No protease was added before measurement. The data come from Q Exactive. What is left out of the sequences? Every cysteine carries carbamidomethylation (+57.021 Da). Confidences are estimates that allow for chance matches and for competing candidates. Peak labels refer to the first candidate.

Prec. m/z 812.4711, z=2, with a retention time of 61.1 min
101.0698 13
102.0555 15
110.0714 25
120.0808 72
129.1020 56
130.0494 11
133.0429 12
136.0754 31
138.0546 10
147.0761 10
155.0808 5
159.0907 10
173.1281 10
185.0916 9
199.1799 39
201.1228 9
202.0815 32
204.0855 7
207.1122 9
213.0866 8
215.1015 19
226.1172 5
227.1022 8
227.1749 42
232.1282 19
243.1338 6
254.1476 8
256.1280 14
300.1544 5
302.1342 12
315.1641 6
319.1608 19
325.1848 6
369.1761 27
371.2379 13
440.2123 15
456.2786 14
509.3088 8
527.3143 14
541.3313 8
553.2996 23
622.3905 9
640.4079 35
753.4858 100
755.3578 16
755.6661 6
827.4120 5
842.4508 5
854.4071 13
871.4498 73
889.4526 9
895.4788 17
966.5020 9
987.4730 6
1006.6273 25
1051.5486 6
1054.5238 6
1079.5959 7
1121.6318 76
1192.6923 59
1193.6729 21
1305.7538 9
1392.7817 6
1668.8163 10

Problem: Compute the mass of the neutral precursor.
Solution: The expression (m/z − 1.00728) × 2 evaluates to 1622.928 Da.

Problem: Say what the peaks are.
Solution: 232.1282: y(2) | 319.1608: y(3) | 871.4498: y(9) | 227.1749: b(2) | 541.3313: b(5) | 640.4079: b(6) | 753.4858: b(7) | 1006.6273: b(10) | 1192.6923: b(12) | 215.1015: y(2)-NH3 | 302.1342: y(3)-NH3 | 622.3905: b(6)-H2O | 199.1799: a(2) | 155.0808: internal-PG | 173.1281: internal-LS-CO | 201.1228: internal-LS | 202.0815: internal-SN | 243.1338: internal-LE | 254.1476: internal-PGV | 300.1544: internal-LEG | 315.1641: internal-EGK | 369.1761: internal-PGVD | 440.2123: internal-PGVDA | 553.2996: internal-PGVDAL | 102.0555: imm E

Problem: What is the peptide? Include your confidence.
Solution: LLEGKVLPGVDALSNV - very strong